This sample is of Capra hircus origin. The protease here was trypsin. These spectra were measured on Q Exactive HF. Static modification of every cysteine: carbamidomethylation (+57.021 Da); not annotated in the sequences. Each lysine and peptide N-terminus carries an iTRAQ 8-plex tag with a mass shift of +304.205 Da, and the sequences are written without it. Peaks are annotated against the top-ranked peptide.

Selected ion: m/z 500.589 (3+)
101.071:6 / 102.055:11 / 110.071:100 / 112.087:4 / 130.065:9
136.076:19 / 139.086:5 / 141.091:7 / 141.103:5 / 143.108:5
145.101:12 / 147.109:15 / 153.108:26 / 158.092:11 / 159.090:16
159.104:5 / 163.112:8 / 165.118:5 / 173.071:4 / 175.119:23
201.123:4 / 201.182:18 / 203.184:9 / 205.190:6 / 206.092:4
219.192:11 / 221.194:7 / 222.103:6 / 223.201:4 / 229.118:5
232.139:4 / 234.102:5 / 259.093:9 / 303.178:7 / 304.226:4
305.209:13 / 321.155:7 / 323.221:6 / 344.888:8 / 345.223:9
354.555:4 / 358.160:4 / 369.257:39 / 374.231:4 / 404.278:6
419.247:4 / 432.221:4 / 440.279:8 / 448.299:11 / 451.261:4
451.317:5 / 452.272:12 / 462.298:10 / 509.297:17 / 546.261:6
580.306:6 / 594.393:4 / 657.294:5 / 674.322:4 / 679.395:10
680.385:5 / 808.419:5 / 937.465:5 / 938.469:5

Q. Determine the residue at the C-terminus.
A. Arginine, written R.

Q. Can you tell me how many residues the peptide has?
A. Its length is 11 residues.

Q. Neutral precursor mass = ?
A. Result 1498.745 Da; calc: (m/z − 1.00728) × 3.

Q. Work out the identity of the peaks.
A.
y1 175.119
b2 509.297
immonium E 102.055
y1-NH3 158.092
b4 679.395
y3 303.178
y5 546.261
immonium Q 101.071
y6-NH3 657.294
b6-NH3 13C 938.469
b5-H2O 808.419
b6-NH3 937.465
y6 674.322
a3 594.393
immonium R-NH3 112.087
y2 232.139
y4 432.221

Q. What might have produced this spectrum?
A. FGLGM(ox)QNEAGR (99%)

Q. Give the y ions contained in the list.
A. y1, y2, y3, y4, y5 and y6.